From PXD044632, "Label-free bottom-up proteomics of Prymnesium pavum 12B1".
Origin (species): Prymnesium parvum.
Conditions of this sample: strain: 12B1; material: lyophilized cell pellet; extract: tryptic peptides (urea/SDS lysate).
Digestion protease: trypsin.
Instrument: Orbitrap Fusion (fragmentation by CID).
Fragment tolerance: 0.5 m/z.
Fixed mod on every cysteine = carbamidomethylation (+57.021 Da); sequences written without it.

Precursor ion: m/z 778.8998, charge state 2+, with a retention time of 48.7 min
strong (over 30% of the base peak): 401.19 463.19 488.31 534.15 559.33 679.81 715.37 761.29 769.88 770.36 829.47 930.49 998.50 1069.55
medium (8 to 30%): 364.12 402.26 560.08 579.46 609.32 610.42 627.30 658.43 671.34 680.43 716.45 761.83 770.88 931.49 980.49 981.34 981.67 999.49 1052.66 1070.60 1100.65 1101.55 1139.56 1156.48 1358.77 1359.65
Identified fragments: 401.19 y3 +PER, 488.31 y4 +S, 559.33 y5 +A, 658.43 y6 +V, 715.37 y7 +G, 829.47 y8 +N, 930.49 y9 +T, 1100.65 y11 +GL, 1358.77 y14 +SGN, 679.81 y14++, 627.30 b7, 998.50 b11, 1069.55 b12 +A, 1156.48 b13 +S, 609.32 b7-H2O, 610.42 b7-NH3, 980.49 b11-H2O, 1139.56 b13-NH3, 769.88 prec-H2O++, 402.26 y3 M+1, 716.45 y7 M+1, 931.49 y9 M+1, 999.49 b11 M+1, 1070.60 b12 M+1, 1101.55 y11 M+1, 1359.65 y14 M+1
Peptide: VVSGNGLTNGVASPER
Conf.: 99%
Mods: none; Elemental formula: C64H109N21O24; Theoretical neutral mass: 1555.7954 Da; Precursor mass error: -6.7 ppm; Intensity explained: 68%; Backbone bonds with an ion: 9 of 15; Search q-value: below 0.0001; From protein: Urease (AB1Y20_023302, A0AB34JCS5); Position in protein: 219-234; Species: Prymnesium parvum; Residues the ladder does not order: S3-N5, G6-L7, P14-R16